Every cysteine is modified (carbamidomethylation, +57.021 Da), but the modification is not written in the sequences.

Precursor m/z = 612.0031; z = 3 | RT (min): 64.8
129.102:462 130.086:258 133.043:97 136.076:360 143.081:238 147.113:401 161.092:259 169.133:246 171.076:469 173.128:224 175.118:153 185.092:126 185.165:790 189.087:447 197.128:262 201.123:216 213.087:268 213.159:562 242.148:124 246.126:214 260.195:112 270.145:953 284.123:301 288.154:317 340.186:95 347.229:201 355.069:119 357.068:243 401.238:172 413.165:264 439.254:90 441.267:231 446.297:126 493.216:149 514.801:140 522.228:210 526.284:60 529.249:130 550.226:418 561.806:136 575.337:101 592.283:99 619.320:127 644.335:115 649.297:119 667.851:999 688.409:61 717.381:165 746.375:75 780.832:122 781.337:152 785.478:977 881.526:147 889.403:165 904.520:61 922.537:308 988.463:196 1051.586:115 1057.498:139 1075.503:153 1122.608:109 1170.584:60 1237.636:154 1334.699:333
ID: STVIVPDAEHPLEVSIK
Conf.: almost certain, 99%
Runners-up: -
Modifications: none
Formula: C82H136N20O27
Theoretical neutral mass: 1832.9884 Da
Matched intensity: 74%
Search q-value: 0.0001
Source protein: Macroglobulin domain-containing protein (DPMN_022705, A0A9D4SCJ8)
Location: 62-78
Protein's organism: Dreissena polymorpha
Precursor neutral mass: 1832.987 Da
Order not fixed by the main ion series: S1-T2, P11-L12
What each peak is: {"129.102": "y_1-H2O", "130.086": "y_1-NH3", "147.113": "y_1", "161.092": "a_2", "169.133": "internal VP-CO", "171.076": "b_2-H2O", "173.128": "internal TV-CO", "185.092": "internal PD-CO", "185.165": "internal VI-CO", "189.087": "b_2", "197.128": "internal VP", "201.123": "internal TV", "213.087": "internal PD", "213.159": "internal VI", "260.195": "y_2", "270.145": "b_3-H2O", "284.123": "internal PDA", "288.154": "b_3", "340.186": "internal PLE", "347.229": "y_3", "401.238": "b_4", "413.165": "internal PDAE", "439.254": "internal PLEV", "446.297": "y_4", "526.284": "y_9 2+", "550.226": "internal PDAEH", "561.806": "y_10 2+", "575.337": "y_5", "619.320": "y_11 2+", "667.851": "y_12 2+", "717.381": "y_13 2+", "785.478": "y_7", "904.520": "y_8-H2O", "922.537": "y_8", "1051.586": "y_9", "1122.608": "y_10", "1237.636": "y_11", "1334.699": "y_12"}

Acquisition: The material is from Dreissena polymorpha. Proteins were subjected to digestion with trypsin. The mass spectrometer used for acquisition was Q Exactive HF.